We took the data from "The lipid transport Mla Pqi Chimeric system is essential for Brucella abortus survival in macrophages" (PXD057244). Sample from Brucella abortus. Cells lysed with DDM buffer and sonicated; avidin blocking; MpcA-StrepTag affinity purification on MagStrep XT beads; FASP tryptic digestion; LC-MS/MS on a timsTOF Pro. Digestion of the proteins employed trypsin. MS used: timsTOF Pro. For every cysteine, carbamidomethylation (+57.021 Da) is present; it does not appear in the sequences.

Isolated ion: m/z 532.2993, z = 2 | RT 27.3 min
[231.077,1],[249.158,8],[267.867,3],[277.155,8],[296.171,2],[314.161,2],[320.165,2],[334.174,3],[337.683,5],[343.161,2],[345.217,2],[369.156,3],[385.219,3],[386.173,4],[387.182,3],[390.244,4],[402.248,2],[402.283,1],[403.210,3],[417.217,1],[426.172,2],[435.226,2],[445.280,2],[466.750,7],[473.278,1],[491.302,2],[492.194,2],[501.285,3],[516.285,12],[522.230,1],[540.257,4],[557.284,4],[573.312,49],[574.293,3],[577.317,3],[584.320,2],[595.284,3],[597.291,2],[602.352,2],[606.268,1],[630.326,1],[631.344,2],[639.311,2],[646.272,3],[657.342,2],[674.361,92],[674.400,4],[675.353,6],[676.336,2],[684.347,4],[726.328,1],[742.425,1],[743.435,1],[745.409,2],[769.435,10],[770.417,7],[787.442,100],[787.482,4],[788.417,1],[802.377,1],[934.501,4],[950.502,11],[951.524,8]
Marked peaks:
403.210  y3
516.285  y4
573.312  y5
674.361  y6
337.683  y6++
787.442  y7
950.502  y8
277.155  b2
390.244  b3
386.173  y3-NH3
657.342  y6-NH3
769.435  y7-H2O
770.417  y7-NH3
385.219  y7-H2O++
466.750  y8-H2O++
473.278  b4-H2O
249.158  a2
435.226  int YLTG
Ranking:
1. IYLTGINNR (very strong)
Modifications: none
Precursor mass error: +1.7 ppm
Intensity explained: 75%
Bonds covered: 6 of 8
Protein: LPS-assembly protein LptD (lptD, Q57E55)
Organism: Brucella abortus
Order not shown by the fragments: N7-R9